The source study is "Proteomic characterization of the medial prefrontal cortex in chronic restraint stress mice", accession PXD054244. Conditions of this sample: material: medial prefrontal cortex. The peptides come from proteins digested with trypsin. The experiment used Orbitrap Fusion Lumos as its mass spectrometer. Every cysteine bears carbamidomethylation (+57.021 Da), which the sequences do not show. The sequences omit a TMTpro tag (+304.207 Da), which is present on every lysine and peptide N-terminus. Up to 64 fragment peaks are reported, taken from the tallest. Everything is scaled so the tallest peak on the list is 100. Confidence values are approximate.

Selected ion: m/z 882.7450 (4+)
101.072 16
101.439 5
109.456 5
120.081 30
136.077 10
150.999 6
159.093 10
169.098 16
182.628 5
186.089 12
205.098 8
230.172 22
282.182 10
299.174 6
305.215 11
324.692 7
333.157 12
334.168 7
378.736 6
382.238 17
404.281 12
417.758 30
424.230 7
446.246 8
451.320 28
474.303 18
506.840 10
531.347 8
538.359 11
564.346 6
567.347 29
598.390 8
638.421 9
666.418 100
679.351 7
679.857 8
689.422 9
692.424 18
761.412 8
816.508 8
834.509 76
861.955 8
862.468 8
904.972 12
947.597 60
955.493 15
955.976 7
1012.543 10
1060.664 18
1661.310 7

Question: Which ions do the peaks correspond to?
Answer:
451.320: y1
506.840: y3^2+
564.346: y4^2+
904.972: y10^2+
955.493: y11^2+
404.281: b1
567.347: b2
666.418: b3
834.509: b5
947.597: b6
1060.664: b7
816.508: b5-18
638.421: a3
169.098: int(PA)
186.089: int(GQ)
205.098: int(FG)
282.182: int(PAL)
299.174: int(GQL)
333.157: int(FGQ)
101.072: Imm-Q
120.081: Imm-F
136.077: Imm-Y
305.215: tag ion

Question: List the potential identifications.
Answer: VYVPALIFGQLLTSSNYDDDEKK (confidence 0.99)